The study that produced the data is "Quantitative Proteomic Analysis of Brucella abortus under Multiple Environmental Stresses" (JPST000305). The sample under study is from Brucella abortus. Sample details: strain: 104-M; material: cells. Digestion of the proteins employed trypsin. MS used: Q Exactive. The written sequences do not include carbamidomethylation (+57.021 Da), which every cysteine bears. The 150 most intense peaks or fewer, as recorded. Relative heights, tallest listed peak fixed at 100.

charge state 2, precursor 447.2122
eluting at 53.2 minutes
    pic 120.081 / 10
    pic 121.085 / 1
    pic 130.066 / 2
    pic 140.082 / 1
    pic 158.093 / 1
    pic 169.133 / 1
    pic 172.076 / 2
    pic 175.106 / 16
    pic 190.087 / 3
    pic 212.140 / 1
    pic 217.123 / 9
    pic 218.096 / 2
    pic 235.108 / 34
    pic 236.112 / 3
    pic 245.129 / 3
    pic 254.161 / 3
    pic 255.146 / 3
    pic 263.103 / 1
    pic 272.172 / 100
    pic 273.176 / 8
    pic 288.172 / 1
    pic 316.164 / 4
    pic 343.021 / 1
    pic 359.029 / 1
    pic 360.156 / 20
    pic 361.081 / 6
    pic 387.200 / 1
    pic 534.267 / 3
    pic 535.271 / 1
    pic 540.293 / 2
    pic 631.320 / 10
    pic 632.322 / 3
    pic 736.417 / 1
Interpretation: DFPFDPR (95%)
Mods: none
Theoretical neutral mass: 892.4079 Da
Share of listed intensity explained: 82%
Bond coverage: 4 of 6
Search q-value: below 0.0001
Protein match: Twin-arginine translocation signal domain protein (BruAb1_0518, Q57EM5)
Protein's organism: Brucella abortus
Stretches of unproven order: D1-F2, P6-R7
Annotation:
imm F: 120.081
imm F+i: 121.085
y1-NH3: 158.093
a2: 235.108
a2+i: 236.112
int FP: 245.129
y2-H2O: 254.161
y2-NH3: 255.146
b2: 263.103
y2: 272.172
y2+i: 273.176
y5²⁺: 316.164
b3: 360.156
y3: 387.200
y4: 534.267
y4+i: 535.271
y5: 631.320
y5+i: 632.322